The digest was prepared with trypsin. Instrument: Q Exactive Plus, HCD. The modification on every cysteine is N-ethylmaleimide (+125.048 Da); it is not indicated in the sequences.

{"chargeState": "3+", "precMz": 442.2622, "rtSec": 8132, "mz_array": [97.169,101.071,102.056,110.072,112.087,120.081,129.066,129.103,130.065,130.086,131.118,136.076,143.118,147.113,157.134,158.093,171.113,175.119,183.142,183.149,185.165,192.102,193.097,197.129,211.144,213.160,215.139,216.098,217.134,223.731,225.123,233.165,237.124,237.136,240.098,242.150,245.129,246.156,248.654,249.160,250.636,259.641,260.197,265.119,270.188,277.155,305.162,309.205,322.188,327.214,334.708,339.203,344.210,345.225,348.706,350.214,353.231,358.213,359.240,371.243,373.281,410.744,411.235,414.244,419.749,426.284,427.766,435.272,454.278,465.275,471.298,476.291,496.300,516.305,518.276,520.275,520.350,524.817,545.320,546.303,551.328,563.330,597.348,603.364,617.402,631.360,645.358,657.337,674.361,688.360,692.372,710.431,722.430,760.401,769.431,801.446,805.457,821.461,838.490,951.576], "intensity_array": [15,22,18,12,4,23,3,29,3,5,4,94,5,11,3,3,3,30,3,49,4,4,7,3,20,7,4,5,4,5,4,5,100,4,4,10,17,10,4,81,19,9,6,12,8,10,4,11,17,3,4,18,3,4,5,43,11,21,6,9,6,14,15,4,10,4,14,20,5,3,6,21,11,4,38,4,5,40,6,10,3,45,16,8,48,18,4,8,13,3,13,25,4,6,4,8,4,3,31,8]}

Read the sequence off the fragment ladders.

Precursor record: m/z 442.2622 | charge 3+ | neutral mass 1323.765 Da.

y series | from C-terminus | start H2O + H+ (19.018):
y1 175.119: +156.101 = R
y2 246.156: +71.037 = A
y3 359.240: +113.084 = L/I
y4 496.300: +137.060 = H
y5 597.348: +101.048 = T
y6 710.431: +113.083 = L/I
y7 838.490: +128.059 = Q
y8 951.576: +113.086 = L/I
Final y -> MH+: 373.20 = a stretch of undetermined residues

From these steps alone: [373.20]LQLTHLAR. Mass does not tell L from I, so L stands for either.

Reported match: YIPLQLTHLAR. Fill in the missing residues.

373.20 = YIP (calculated 373.200)
The whole peptide comes to 1323.766 Da, against 1323.765 measured.

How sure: 99%
Assignments: {"Y immonium": 136.076, "a2": 249.160, "y9 3+": 350.214, "y9 2+": 524.817, "y7": 838.490, "y1": 175.119, "y6": 710.431, "Q immonium": 101.071, "y8 2+": 476.291, "int(PLQ)": 339.203, "int(HLA)": 322.188, "y5": 597.348, "y7-NH3 2+": 411.235, "y7-H2O 2+": 410.744, "H immonium": 110.072, "y4": 496.300, "y7 2+": 419.749, "b2": 277.155, "y2": 246.156, "y8": 951.576, "y3": 359.240, "R-NH3 immonium": 112.087, "y4 2+": 248.654, "y9-NH3 2+": 516.305, "y1-NH3": 158.093, "y7-NH3": 821.461}